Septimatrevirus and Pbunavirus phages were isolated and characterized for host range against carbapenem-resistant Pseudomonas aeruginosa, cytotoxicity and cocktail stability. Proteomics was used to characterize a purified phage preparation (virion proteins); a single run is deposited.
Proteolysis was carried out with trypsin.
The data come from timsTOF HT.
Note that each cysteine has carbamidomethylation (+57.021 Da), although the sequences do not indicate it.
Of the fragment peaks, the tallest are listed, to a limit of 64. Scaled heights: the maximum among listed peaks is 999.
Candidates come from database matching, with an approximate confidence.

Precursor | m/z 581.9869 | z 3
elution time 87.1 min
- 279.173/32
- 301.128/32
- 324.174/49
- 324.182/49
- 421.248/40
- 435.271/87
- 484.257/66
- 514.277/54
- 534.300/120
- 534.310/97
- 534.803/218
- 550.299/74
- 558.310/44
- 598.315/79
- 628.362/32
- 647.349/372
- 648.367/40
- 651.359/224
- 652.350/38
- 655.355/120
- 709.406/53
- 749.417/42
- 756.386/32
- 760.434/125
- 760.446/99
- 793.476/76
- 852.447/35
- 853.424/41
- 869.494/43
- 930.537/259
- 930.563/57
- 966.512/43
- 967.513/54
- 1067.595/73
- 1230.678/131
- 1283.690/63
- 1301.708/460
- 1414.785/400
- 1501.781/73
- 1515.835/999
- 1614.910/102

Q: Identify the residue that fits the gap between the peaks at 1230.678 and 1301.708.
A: Between the peaks lies a gap of 71.030, matching alanine (A), for which the residue mass is 71.037.

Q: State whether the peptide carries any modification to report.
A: No, there is none to report.

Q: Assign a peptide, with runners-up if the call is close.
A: EVTIAYHGILPDLFR - confident

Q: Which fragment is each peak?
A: 301.13 is int(YH), 324.18 is y5(2+), 435.27 is y3, 514.28 is b5, 534.30 is y9(2+), 550.30 is y4, 647.35 is y5, 651.36 is y11(2+), 655.36 is b12(2+), 749.42 is y13-18(2+), 760.43 is y6, 853.42 is b8-18, 930.54 is y8, 966.51 is b9-18, 1067.60 is y9, 1230.68 is y10, 1283.69 is y11-18, 1301.71 is y11, 1414.79 is y12, 1515.84 is y13, 1614.91 is y14

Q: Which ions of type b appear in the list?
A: b5 and b12.